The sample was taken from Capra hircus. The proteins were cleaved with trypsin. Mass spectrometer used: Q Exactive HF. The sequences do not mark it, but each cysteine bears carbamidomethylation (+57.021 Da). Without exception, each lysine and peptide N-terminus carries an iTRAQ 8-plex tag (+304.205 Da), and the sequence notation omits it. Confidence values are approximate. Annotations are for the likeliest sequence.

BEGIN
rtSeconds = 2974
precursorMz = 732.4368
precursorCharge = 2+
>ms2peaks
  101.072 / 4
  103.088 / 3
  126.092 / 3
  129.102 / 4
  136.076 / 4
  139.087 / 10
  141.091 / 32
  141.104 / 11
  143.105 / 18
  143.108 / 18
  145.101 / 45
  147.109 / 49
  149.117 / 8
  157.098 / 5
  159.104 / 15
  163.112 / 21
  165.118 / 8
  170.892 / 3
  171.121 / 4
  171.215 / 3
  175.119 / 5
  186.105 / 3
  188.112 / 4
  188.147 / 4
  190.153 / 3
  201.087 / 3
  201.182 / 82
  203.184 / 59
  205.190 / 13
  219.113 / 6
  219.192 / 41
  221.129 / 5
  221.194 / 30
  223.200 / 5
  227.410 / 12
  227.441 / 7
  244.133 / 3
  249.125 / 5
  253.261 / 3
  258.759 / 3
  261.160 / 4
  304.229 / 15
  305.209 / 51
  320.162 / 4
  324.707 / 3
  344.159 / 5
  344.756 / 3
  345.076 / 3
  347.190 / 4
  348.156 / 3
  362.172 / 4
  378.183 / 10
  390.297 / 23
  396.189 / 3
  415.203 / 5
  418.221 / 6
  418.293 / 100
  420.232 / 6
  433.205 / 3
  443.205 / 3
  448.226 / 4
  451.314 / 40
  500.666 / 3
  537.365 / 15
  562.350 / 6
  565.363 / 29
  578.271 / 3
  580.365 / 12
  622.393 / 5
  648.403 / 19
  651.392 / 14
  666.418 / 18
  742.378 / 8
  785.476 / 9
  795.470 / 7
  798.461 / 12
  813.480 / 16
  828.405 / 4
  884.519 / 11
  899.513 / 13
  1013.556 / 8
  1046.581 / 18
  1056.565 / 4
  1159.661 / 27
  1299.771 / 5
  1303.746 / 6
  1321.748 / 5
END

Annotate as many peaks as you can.
418.29 (b1); 451.31 (y1); 565.36 (b2); 390.30 (a1); 648.40 (b3-H2O); 1046.58 (y6); 666.42 (b3); 813.48 (b4); 537.37 (a2); 651.39 (y3); 899.51 (y5); 580.37 (y2); 798.46 (y4); 884.52 (b5); 378.18 (internal-FTF-H2O); 1013.56 (b6); 795.47 (b4-H2O); 562.35 (y2-H2O); 320.16 (internal-TFA); 348.16 (internal-FAE); 396.19 (internal-FTF)

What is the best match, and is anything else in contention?
IFTFAEK, very high

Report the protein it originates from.
Tyrosine--tRNA ligase (YARS1, A0A452EL91), residues 191 to 197.